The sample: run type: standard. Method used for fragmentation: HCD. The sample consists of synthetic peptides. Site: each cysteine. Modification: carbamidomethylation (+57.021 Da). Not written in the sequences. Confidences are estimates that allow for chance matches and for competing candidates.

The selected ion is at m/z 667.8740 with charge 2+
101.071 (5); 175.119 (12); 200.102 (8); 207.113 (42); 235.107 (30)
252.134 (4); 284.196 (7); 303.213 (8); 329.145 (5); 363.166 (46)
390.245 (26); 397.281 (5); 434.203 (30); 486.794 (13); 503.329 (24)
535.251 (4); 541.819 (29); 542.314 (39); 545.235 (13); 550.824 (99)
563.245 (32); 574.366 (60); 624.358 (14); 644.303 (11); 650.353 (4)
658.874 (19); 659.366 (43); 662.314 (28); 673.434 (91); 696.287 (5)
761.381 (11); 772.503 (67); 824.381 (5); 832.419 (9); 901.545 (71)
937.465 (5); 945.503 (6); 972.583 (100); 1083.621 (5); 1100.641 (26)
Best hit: SFQAEVVALSKR
Assignment confidence: 99%
Modifications: none; Precursor mass error: -1.5 ppm
Assignments: y1+ at 175.119 | y2+ at 303.213 | y3+ at 390.245 | y4+ at 503.329 | y5+ at 574.366 | y6+ at 673.434 | y7+ at 772.503 | y8+ at 901.545 | y9+ at 972.583 | y9++ at 486.794 | y10+ at 1100.641 | y10++ at 550.824 | y11++ at 624.358 | b2+ at 235.107 | b3+ at 363.166 | b4+ at 434.203 | b5+ at 563.245 | b6+ at 662.314 | b7+ at 761.381 | b8+ at 832.419 | b9+ at 945.503 | y10-NH3+ at 1083.621 | y10-H2O++ at 541.819 | y10-NH3++ at 542.314 | b5-H2O+ at 545.235 | b6-H2O+ at 644.303 | a2+ at 207.113 | a5+ at 535.251 | p-H2O++ at 658.874 | p-NH3++ at 659.366 | internal QA at 200.102 | internal VAL at 284.196 | internal QAE at 329.145 | imm(Q) at 101.071